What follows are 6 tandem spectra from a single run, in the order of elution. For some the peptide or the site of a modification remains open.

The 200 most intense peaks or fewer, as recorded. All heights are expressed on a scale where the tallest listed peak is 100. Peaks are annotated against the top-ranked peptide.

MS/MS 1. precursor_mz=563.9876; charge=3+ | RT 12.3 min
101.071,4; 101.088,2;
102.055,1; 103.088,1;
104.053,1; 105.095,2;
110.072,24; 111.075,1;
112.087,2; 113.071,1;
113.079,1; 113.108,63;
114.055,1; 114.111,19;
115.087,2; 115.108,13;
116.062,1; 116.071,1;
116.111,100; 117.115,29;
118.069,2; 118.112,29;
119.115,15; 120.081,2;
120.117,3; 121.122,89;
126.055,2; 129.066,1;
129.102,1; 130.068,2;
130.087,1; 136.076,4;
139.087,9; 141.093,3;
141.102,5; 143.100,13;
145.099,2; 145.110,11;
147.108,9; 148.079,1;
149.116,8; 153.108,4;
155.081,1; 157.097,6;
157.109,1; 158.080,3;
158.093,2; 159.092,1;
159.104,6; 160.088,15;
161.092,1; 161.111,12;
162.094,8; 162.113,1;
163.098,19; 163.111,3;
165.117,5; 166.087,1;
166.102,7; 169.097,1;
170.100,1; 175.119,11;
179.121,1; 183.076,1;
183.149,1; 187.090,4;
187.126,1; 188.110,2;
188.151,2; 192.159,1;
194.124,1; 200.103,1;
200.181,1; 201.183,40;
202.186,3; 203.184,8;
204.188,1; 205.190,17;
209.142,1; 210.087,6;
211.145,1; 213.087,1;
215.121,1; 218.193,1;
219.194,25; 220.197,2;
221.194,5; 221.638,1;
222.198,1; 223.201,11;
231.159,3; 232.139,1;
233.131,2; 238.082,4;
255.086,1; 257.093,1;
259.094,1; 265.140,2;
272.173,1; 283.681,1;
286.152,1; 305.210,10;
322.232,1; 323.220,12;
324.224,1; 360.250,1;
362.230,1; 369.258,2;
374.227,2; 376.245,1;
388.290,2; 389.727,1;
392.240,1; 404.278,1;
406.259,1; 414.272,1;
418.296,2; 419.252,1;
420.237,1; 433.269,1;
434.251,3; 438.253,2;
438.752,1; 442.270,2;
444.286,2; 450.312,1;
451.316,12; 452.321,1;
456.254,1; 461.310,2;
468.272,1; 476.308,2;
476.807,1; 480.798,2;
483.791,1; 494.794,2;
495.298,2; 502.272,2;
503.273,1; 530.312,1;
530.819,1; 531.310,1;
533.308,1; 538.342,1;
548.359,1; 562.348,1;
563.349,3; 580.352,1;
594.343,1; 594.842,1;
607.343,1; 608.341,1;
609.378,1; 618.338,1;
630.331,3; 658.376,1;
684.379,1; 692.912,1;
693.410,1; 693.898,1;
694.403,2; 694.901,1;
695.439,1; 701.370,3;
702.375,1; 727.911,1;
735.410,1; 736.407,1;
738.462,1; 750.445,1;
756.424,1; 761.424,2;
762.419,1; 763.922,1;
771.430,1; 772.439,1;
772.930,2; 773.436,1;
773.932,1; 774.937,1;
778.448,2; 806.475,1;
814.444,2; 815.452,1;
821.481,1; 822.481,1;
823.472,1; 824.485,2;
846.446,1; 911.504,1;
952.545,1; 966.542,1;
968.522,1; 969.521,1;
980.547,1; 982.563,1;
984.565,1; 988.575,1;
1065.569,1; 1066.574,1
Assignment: unassigned

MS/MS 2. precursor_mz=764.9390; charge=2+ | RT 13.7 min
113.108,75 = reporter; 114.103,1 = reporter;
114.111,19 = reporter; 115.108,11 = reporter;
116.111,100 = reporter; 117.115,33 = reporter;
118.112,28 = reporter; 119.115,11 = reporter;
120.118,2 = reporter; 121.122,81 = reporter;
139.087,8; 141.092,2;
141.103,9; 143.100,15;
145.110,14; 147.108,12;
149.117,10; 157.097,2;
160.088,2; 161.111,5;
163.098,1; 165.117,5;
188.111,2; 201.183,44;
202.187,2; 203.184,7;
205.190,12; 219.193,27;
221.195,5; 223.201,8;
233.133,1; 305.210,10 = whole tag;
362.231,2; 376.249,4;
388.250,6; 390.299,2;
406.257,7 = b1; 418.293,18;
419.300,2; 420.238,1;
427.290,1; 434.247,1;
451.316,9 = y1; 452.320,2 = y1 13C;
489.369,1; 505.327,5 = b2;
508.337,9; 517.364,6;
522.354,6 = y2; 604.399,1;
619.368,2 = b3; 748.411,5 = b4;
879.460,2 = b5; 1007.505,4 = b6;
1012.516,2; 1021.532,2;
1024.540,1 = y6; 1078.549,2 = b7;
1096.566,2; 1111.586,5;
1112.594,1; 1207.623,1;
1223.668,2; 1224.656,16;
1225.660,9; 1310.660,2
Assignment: [iTRAQ8plex]-TVNEMQAK[iTRAQ8plex] - 0.90
Modified residues: an iTRAQ 8-plex tag on the N-terminus and an iTRAQ 8-plex tag on K8
Chemical formula: C51[13C]14H113N17[15N]2O20S
Residues whose order the peaks leave open: none

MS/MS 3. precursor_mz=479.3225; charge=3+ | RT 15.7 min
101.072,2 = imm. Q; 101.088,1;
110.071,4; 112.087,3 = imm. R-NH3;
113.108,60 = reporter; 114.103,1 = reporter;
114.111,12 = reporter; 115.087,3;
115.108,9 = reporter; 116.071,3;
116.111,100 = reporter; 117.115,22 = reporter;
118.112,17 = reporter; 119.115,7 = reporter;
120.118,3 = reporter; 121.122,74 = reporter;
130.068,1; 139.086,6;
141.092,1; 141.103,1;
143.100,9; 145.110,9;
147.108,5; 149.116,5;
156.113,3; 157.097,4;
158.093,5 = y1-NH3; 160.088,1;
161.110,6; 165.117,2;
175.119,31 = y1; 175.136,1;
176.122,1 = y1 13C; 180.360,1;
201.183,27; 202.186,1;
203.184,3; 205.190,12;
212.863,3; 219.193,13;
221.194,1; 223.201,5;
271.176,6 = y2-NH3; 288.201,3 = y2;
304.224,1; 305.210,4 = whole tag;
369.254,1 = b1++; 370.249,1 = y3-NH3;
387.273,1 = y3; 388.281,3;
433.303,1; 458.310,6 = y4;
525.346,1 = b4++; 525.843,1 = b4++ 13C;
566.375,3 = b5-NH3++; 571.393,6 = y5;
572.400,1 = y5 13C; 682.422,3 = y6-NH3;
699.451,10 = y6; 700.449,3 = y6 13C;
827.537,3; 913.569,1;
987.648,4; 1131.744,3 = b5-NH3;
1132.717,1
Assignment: [iTRAQ8plex]-K[iTRAQ8plex]QLAVLR - 0.99
Modified residues: an iTRAQ 8-plex tag on the N-terminus and an iTRAQ 8-plex tag on K1
Chemical formula: C51[13C]14H118N18[15N]2O15
Protein's organism: Acanthochromis polyacanthus
Residues whose order the peaks leave open: none

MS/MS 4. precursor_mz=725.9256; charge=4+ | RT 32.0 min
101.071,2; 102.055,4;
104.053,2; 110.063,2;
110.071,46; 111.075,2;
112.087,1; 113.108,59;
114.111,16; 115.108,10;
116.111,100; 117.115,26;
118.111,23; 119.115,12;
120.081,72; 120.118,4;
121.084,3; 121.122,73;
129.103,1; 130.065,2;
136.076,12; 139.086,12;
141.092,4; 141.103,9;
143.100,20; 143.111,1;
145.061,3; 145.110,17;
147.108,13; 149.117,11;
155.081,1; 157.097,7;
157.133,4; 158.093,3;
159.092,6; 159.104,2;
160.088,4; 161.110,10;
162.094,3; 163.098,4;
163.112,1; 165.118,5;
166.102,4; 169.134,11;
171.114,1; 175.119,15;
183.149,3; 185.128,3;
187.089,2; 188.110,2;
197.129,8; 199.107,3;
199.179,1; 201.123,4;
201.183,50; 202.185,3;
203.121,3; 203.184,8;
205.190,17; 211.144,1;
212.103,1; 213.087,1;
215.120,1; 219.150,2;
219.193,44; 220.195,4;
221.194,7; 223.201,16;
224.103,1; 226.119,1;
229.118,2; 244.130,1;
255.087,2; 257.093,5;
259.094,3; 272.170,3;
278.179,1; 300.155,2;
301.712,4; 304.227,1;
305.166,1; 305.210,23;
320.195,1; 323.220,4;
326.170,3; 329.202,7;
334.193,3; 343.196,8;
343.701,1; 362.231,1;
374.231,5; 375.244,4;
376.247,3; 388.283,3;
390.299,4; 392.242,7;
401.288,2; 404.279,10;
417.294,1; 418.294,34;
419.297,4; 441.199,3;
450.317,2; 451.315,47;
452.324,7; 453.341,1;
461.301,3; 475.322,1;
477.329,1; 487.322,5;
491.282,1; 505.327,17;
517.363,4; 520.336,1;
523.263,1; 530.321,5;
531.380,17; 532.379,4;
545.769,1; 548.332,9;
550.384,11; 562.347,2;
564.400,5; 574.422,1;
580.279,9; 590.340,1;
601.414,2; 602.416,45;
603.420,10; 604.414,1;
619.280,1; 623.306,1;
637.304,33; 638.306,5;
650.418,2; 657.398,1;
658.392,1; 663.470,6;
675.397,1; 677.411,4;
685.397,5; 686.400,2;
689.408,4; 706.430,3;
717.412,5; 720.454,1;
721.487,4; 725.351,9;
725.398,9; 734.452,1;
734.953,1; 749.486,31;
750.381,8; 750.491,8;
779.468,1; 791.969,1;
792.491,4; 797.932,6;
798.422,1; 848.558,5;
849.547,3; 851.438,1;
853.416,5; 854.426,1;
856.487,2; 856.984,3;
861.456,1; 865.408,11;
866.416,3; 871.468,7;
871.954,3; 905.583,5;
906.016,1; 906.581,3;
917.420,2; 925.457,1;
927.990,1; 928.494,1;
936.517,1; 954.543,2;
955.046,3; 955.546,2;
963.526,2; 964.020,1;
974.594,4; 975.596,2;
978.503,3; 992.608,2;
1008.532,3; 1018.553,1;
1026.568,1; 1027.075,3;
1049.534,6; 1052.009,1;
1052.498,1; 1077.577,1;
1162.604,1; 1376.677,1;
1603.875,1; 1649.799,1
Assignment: not identified
Some peaks fit a peptide that may have been co-isolated: [iTRAQ8plex]-IIAFVGSPVEDNEK[iTRAQ8plex]ELVK[iTRAQ8plex] [z=4] - y1 451.315, b2 531.380, y2 550.384, b3 602.416, y3 663.470, b4 749.486, b5 848.558, b7 992.608

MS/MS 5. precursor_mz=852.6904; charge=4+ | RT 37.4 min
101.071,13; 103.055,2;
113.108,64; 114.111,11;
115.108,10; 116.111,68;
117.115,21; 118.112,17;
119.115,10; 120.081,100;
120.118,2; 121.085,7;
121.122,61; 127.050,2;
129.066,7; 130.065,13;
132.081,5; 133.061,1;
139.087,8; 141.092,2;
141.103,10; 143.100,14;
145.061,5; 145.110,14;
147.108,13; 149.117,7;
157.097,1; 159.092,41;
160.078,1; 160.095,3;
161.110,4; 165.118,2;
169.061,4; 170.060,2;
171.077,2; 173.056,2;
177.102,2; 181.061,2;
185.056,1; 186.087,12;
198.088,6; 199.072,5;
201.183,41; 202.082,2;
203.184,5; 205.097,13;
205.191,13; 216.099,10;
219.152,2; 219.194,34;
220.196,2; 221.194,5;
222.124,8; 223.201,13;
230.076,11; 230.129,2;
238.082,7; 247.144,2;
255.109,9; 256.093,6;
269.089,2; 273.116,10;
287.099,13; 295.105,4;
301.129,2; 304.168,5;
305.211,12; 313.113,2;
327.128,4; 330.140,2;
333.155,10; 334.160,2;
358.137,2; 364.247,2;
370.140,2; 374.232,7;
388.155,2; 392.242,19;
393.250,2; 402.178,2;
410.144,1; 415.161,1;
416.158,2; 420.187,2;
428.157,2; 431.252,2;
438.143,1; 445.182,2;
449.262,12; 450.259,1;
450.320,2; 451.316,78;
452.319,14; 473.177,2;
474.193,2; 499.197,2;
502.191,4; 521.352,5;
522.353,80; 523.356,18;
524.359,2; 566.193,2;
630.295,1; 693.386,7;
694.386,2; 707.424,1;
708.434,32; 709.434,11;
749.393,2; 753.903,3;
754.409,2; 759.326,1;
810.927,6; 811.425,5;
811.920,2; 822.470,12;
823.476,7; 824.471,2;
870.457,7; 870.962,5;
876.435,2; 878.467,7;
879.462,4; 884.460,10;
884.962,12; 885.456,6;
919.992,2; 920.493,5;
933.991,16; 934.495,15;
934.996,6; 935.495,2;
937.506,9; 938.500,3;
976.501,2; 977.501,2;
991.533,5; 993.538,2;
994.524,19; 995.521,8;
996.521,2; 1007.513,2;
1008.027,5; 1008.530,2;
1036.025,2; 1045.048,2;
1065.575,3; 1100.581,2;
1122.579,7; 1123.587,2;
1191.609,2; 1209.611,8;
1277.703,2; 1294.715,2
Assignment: none found
Some peaks fit a peptide that may have been co-isolated: [iTRAQ8plex]-SGPFGQLFRPDNFVFGQSGAGNNWAK[iTRAQ8plex] [z=4] - y1 451.316, y2 522.353, b4 693.386, y3 708.434, b6 878.467, y6 993.538, b9 1294.715

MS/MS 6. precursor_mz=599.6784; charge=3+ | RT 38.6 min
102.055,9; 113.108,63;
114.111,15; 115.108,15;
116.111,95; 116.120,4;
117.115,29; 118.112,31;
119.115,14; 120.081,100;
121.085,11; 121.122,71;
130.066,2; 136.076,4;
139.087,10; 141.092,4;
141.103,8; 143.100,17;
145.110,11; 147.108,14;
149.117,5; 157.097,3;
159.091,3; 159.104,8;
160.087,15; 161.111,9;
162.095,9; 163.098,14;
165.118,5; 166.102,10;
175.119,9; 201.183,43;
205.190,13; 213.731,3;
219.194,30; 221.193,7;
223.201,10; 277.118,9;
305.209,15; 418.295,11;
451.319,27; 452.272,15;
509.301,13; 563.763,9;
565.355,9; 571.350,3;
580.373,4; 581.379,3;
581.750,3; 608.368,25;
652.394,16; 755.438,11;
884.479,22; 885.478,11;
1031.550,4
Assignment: none found
Some peaks fit a peptide that may have been co-isolated: [iTRAQ8plex]-FGVFEFLSNK[iTRAQ8plex] [z=3] - y1 451.319, b2 509.301, b3 608.368, y3 652.394, b4 755.438, b5 884.479, b6 1031.550

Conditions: The sample derives from Acanthochromis polyacanthus. Experimental condition: material: whole brain; time: juvenile, 5 weeks old; extract: protein, tryptic peptides, SCX fractionated; mixed channels: control and elevated CO2 (short-term, long-term, inter-generational) for sensitive and tolerant parental phenotypes. Digest: trypsin. MS instrument: Q Exactive HF.